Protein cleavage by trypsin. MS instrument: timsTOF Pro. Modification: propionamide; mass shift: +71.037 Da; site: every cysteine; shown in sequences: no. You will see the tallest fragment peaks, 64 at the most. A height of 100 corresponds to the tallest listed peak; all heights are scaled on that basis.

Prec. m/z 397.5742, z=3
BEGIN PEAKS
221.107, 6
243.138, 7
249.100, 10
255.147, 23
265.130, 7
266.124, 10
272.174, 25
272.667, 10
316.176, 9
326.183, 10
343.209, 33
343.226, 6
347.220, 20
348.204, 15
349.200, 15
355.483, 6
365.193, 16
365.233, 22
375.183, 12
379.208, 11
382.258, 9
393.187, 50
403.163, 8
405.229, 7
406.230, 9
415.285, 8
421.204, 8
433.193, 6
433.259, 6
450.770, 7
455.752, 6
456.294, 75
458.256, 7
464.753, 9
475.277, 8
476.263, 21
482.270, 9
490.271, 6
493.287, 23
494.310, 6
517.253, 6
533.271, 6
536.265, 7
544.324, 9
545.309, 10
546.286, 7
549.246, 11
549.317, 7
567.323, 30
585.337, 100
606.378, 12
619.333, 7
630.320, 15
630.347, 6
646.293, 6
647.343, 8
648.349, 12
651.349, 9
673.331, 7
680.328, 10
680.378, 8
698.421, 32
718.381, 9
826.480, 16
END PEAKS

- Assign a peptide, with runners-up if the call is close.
  KVHQIELAPR - 0.99

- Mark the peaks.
  272.174 → y2
343.209 → y3
456.294 → y4
585.337 → y5
698.421 → y6
826.480 → y7
482.270 → y8^2
365.233 → b3
493.287 → b4
606.378 → b5
255.147 → y2-NH3
326.183 → y3-NH3
567.323 → y5-H2O
405.229 → y7-NH3^2
347.220 → b3-H2O
348.204 → b3-NH3
475.277 → b4-H2O
476.263 → b4-NH3
718.381 → b6-NH3
266.124 → int(HQ)
365.193 → int(VHQ)
379.208 → int(HQI)

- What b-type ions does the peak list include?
  b3, b4 and b5.